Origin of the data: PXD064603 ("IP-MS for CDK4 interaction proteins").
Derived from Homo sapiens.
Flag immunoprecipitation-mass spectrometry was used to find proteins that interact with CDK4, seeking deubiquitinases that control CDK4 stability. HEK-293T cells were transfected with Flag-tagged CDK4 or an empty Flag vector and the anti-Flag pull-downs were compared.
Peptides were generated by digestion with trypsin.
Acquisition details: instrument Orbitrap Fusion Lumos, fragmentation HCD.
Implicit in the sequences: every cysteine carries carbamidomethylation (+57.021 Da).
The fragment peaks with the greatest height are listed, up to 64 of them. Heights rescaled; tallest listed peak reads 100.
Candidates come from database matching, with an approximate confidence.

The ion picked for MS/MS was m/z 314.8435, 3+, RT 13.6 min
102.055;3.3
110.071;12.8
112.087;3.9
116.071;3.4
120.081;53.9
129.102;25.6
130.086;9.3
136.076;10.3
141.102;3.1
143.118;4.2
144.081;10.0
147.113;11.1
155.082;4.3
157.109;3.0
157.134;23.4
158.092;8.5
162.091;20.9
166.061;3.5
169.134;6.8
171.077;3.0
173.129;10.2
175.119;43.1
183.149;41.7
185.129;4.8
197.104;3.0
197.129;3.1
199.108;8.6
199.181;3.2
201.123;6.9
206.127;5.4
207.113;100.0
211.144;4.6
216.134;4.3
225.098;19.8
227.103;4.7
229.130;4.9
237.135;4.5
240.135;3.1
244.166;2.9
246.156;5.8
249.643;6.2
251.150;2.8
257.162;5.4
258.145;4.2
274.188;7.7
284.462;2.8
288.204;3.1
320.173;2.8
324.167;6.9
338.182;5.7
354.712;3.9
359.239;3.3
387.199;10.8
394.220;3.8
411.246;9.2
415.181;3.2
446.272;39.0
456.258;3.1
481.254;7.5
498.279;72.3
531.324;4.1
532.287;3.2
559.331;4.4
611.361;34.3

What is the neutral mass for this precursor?
With 1.00728 as the proton mass, (m/z − 1.00728) × 3 = 941.509 Da.

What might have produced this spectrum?
- SFPISHVR - very strong

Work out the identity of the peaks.
175.12 [y1]; 274.19 [y2]; 411.25 [y3]; 206.13 [y3++]; 498.28 [y4]; 249.64 [y4++]; 611.36 [y5]; 354.71 [y6++]; 157.11 [y1-H2O]; 158.09 [y1-NH3]; 257.16 [y2-NH3]; 394.22 [y3-NH3]; 481.25 [y4-NH3]; 207.11 [a2]; 173.13 [internal IS-CO]; 183.15 [internal PI-CO]; 197.10 [internal SH-CO]; 201.12 [internal IS]; 211.14 [internal PI]; 225.10 [internal SH]; 237.14 [internal HV]; 320.17 [internal ISH-H2O]; 324.17 [internal SHV]; 338.18 [internal ISH]; 110.07 [immonium H]; 112.09 [immonium R-NH3]; 120.08 [immonium F]